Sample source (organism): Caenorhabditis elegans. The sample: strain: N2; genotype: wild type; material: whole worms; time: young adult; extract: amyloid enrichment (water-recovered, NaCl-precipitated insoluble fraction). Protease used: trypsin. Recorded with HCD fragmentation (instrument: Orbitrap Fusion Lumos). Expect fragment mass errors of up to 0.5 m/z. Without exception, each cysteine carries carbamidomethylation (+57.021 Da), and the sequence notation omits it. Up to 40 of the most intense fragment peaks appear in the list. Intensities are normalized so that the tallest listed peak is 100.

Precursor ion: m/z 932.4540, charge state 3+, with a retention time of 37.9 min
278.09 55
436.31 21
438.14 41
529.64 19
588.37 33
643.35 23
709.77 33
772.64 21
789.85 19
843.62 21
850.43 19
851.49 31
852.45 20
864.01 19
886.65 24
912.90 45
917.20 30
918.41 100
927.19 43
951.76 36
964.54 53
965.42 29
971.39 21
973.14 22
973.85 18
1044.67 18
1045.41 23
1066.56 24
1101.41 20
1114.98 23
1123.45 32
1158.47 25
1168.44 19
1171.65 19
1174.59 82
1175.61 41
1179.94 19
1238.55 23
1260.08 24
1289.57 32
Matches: no confident match